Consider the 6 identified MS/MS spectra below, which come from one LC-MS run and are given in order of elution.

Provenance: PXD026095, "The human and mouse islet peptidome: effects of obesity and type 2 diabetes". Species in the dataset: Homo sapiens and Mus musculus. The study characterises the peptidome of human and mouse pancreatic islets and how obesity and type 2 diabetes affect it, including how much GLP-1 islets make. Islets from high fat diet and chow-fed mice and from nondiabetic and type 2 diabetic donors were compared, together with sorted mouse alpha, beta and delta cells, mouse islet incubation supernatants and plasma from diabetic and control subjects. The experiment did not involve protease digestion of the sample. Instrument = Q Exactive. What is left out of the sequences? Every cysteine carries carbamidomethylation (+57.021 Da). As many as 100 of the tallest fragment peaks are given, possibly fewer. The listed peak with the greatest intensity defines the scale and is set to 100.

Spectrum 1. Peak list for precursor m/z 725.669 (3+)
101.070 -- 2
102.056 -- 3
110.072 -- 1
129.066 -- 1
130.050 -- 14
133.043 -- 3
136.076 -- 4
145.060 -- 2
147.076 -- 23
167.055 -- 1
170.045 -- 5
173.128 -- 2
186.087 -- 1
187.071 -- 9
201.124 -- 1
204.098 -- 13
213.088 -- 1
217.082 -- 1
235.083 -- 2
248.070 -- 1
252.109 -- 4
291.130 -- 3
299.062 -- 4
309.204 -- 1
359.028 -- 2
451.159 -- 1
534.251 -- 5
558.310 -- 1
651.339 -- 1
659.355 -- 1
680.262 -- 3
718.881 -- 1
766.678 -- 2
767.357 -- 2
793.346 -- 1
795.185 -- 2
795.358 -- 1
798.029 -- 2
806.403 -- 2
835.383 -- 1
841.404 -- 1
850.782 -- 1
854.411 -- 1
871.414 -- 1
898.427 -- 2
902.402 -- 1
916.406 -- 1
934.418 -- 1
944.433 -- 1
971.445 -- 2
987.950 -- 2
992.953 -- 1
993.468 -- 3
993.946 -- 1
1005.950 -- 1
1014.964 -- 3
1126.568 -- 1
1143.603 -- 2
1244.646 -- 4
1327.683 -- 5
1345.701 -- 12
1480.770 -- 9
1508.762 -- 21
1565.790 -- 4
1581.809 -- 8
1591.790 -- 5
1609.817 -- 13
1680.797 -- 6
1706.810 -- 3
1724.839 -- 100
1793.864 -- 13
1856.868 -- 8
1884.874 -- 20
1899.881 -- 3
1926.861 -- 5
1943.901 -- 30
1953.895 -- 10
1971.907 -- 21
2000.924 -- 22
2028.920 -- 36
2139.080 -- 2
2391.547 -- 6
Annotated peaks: b15 = 1724.839, b18 = 2028.920, a17 = 1943.901, y1 = 147.076, a18 = 2000.924, b17 = 1971.907, b13 = 1508.762, b16 = 1884.874, y1-17 = 130.050, y2 = 204.098, b14 = 1609.817, b12 = 1345.701, b17-18 = 1953.895, y2-17 = 187.071, a13 = 1480.770, a16 = 1856.868, a14 = 1581.809, b12-18 = 1327.683, b14-18 = 1591.790, b11 = 1244.646, imm(Y) = 136.076, y3 = 291.130, b18^2 = 1014.964, imm(C(cam)) = 133.043, b10 = 1143.603, y17^2 = 987.950, imm(Q) = 101.070, a2 = 173.128, internal SG = 145.060, y2-18 = 186.087, b18-18^2 = 1005.950, internal TD = 217.082, b10-17 = 1126.568, internal CS = 248.070, y1-18 = 129.066, b2 = 201.124, y4 = 451.159, b15-17^2 = 854.411, b16-17^2 = 934.418
Ranking: {"TVTQRRGNMVTTYTDCSGQ": "confident"}
Modified residues: only the fixed ones

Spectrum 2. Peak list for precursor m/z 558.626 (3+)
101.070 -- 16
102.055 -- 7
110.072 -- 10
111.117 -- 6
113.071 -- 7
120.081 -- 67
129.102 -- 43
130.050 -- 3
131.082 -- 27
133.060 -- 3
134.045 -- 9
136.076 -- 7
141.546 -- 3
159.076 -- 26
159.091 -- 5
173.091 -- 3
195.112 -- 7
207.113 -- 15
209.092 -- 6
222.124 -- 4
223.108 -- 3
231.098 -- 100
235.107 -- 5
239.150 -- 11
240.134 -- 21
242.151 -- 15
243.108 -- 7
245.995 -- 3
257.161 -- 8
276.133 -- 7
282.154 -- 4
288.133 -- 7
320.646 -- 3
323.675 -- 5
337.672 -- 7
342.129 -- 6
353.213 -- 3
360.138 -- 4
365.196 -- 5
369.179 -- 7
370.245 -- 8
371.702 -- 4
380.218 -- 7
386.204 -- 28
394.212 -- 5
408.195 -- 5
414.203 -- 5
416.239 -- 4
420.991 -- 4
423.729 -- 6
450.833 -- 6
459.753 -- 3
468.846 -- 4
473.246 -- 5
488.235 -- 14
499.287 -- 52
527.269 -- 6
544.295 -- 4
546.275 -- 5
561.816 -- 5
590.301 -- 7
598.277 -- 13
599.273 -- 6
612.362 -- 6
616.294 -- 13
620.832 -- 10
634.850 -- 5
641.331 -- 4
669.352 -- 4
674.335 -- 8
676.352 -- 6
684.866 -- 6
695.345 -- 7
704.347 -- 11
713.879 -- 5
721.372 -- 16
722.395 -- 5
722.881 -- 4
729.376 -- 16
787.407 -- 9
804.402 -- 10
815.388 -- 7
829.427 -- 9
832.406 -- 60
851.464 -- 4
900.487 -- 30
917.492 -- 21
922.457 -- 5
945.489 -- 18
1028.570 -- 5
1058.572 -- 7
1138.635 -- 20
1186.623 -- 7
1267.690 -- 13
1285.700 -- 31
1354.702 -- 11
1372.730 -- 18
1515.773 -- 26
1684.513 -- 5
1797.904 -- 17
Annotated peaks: y2 = 231.098, imm(F) = 120.081, b7 = 832.406, internal LQKE = 499.287, internal QKE = 386.204, a2 = 131.082, b2 = 159.076, y12 = 1515.773, a8 = 917.492, b8 = 945.489, y6 = 729.376, imm(Q) = 101.070, internal SF-28 = 207.113, internal QL = 242.151, y4 = 488.235, y5 = 616.294, y5-18 = 598.277, b6 = 704.347, y10^2 = 620.832, y1 = 134.045, internal QK = 257.161, internal LQK = 370.245, b10 = 1186.623, internal NQ = 243.108, b5 = 590.301, b9 = 1058.572, b7-17 = 815.388, b3-18 = 288.133, imm(E) = 102.055, internal FQ = 276.133, internal QRNQ = 527.269, y3-18 = 342.129, y5-17 = 599.273, y11^2 = 684.866, y11-17^2 = 676.352, internal FQRN = 546.275, b12-17^2 = 713.879, b8^2 = 473.246, y6^2 = 365.196, internal SF = 235.107, b7-17^2 = 408.195, b12^2 = 722.395, y3 = 360.138
Ranking: {"ASFQRNQLLQKEPD": "confident"}
Modified residues: none

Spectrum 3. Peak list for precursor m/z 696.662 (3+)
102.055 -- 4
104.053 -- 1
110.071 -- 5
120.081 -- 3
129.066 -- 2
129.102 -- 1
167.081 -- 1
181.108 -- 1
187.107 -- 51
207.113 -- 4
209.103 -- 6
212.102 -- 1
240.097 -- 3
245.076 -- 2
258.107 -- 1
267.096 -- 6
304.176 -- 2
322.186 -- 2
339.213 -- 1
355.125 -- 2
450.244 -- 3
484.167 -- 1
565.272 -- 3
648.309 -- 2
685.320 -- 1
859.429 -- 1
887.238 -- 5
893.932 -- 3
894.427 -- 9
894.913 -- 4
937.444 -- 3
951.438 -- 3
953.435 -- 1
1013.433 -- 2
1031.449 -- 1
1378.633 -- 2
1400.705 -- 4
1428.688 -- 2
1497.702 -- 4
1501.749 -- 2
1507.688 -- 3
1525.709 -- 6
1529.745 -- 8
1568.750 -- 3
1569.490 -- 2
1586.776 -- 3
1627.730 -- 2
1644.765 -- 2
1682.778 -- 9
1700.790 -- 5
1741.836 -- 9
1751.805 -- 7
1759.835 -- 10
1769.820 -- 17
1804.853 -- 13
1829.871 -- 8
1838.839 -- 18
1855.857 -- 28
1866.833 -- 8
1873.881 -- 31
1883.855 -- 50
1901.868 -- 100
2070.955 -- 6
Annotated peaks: b16 = 1901.868, y2 = 187.107, b16-18 = 1883.855, a16 = 1873.881, b15-18 = 1769.820, b14-18 = 1682.778, b15^2 = 894.427, b14 = 1700.790, b12-18 = 1497.702, a1 = 102.055, b16^2 = 951.438, b13-18 = 1568.750, b13 = 1586.776, b2-18 = 240.097, internal DE = 245.076, b11 = 1428.688, b8-18 = 1013.433, b3-18 = 355.125, b2 = 258.107, imm(M) = 104.053, b8 = 1031.449, b4-18 = 484.167, internal NP = 212.102
Ranking: {"EQDEMRLELQRSANSNPA": "fairly confident"}
Modified residues: none

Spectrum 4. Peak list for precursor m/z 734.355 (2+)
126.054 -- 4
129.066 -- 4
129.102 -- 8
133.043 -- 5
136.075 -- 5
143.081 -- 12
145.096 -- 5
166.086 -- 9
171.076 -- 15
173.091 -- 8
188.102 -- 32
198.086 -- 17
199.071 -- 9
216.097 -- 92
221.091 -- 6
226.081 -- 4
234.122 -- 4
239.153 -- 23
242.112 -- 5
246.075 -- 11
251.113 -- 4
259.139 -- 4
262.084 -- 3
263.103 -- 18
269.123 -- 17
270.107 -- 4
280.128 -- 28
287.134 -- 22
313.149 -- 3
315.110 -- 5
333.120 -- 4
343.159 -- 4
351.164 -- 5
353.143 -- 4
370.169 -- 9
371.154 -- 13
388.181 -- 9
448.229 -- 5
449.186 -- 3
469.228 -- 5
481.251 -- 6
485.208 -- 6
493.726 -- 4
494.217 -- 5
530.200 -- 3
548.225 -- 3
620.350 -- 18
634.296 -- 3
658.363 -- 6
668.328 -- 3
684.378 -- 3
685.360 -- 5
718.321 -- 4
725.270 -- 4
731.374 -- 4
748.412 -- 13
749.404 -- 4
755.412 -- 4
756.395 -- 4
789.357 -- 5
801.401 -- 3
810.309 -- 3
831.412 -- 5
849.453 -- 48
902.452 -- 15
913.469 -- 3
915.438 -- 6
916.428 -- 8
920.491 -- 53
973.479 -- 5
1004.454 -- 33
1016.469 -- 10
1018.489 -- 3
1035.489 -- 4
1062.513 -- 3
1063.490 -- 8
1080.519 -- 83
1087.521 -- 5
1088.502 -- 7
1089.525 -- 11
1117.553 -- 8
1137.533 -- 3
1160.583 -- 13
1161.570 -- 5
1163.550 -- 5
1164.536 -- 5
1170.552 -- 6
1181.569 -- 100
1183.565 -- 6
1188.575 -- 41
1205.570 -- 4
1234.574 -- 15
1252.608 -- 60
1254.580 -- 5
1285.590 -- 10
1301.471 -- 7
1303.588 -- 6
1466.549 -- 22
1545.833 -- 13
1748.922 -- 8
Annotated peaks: y10 = 1181.569, b2 = 216.097, y9 = 1080.519, y11 = 1252.608, y8 = 920.491, y7 = 849.453, b11 = 1188.575, b9 = 1004.454, a2 = 188.102, y2 = 280.128, b3 = 287.134, y5 = 620.350, y2-17 = 263.103, b3-18 = 269.123, b2-18 = 198.086, a11 = 1160.583, y6 = 748.412, b4-17 = 371.154, b12-17 = 1285.590, b2-17 = 199.071, y1 = 166.086, b4-18 = 370.169, b4 = 388.181, internal TA = 173.091, y9-17 = 1063.490, b9-17^2 = 494.217, imm(C(cam)) = 133.043, y3 = 351.164, y10-18 = 1163.550, y10-17 = 1164.536, internal ATC-18 = 315.110, internal TA-28 = 145.096, b9-18^2 = 493.726, b3-17 = 270.107, internal ATC = 333.120, a3 = 259.139, y6-17 = 731.374, y9-18 = 1062.513, y12-18^2 = 668.328, internal TC = 262.084, b5-18 = 530.200
Ranking: {"NTATCATQRLANF": "confident"}
Modified residues: only the fixed ones

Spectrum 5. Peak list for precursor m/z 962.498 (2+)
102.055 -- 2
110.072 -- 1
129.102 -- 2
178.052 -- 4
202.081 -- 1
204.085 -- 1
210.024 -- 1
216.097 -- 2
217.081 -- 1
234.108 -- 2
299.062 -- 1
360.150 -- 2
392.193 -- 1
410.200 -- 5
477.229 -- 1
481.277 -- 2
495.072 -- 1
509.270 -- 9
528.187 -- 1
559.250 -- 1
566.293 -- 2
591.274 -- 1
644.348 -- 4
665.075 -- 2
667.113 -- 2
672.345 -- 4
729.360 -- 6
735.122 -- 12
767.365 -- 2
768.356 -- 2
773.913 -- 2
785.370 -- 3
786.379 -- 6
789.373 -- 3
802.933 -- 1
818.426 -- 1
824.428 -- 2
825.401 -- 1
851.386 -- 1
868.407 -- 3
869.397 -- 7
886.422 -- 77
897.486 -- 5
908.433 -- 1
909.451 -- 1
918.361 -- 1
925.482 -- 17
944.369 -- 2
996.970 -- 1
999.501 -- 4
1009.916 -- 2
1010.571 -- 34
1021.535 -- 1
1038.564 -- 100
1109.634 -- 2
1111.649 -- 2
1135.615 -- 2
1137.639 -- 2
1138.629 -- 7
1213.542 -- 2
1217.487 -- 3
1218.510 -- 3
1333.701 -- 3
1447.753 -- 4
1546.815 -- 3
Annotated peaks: b10 = 1038.564, y9 = 886.422, a10 = 1010.571, b9 = 925.482, internal PPTNV = 509.270, y9-17 = 869.397, b7 = 729.360, a9 = 897.486, internal PPTN = 410.200, b6 = 672.345, y10 = 999.501, b14 = 1447.753, a6 = 644.348, y9-18 = 868.407, y8 = 789.373, b13 = 1333.701, b15 = 1546.815, y4-18 = 360.150, b15^2 = 773.913, y2-18 = 216.097, y2 = 234.108, internal PPTNVG = 566.293, b11 = 1135.615, y1-18 = 102.055, y2-17 = 217.081, b10-17 = 1021.535, y5 = 477.229, internal SN = 202.081, b5 = 559.250, y6 = 591.274
Ranking: {"RSSNNLGPVLPPTNVGSNT": "confident"}
Modified residues: none
Taxon: Mus musculus

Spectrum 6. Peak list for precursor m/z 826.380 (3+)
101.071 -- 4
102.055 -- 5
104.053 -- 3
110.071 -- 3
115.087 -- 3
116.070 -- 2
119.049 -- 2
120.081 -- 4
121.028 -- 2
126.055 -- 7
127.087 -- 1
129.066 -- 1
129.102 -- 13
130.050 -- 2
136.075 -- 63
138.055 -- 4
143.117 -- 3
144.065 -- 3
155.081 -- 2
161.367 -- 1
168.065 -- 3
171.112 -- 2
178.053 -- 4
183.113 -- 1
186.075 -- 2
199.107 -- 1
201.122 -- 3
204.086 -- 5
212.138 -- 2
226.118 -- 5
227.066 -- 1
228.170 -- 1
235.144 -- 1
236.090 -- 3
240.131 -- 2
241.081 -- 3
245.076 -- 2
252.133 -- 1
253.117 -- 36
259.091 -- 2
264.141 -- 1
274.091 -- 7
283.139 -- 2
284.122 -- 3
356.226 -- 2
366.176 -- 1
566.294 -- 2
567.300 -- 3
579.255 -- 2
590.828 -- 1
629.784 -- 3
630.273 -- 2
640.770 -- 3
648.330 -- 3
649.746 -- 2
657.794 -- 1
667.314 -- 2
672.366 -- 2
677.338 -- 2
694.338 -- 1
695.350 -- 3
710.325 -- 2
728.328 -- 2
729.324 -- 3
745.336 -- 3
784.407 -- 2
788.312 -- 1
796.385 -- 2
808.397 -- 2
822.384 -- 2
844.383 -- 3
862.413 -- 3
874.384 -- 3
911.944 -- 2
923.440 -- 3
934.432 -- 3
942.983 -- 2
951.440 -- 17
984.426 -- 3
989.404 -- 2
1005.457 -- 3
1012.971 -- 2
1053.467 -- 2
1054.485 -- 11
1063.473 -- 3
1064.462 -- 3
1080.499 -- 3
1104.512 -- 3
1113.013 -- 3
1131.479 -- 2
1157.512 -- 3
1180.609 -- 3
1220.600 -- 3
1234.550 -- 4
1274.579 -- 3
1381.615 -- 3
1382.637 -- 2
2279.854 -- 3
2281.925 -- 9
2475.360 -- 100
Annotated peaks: imm(Y) = 136.075, y2 = 253.117, b8 = 951.440, b19-18^2 = 1054.485, imm(E) = 102.055, imm(F) = 120.081, imm(Q) = 101.071, b11 = 1234.550, a8 = 923.440, b20-17^2 = 1104.512, b12 = 1381.615, b19^2 = 1063.473, b15^2 = 862.413, b5 = 648.330, b20^2 = 1113.013, b17^2 = 984.426, internal PAD = 284.122, b7 = 822.384, b14-17^2 = 796.385, b18^2 = 1012.971, b3 = 356.226, b2 = 228.170
Ranking: {"KVQYESSEPADFKVDEDGTVYA": "confident"}
Modified residues: none
Taxon: Mus musculus